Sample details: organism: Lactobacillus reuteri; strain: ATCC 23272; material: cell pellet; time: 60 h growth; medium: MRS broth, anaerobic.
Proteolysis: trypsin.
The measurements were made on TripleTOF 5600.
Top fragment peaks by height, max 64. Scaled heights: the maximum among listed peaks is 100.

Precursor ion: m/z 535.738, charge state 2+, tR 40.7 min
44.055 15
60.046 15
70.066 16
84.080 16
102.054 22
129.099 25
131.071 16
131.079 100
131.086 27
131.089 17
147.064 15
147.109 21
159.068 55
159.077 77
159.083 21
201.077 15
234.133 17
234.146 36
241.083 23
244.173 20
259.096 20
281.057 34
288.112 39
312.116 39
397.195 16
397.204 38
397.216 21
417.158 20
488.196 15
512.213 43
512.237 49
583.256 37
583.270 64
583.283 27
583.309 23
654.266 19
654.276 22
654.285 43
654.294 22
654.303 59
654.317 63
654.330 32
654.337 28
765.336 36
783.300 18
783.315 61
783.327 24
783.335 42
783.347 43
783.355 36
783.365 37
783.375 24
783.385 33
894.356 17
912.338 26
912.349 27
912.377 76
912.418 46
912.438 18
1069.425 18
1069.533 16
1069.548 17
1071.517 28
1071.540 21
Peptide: SAEEAADYSK (high)
Modifications: none; Formula: C44H67N11O20; Matched intensity: 38%; Protein match: Endothelin-converting protein 1 (Lreu_1797, A5VMG2); Protein's organism: Limosilactobacillus reuteri; Precursor neutral mass: 1069.461 Da; Order not fixed by the main ion series: S1-A2
Peak annotations:
- 60.046: a1
- 84.080: K-NH3 immonium
- 102.054: E immonium
- 129.099: y1-H2O
- 131.079: a2
- 147.109: y1
- 159.077: b2
- 234.146: y2
- 288.112: b3
- 397.204: y3
- 417.158: b4
- 488.196: b5
- 512.237: y4
- 583.270: y5
- 654.303: y6
- 765.336: y7-H2O
- 783.355: y7
- 894.356: y8-H2O
- 912.377: y8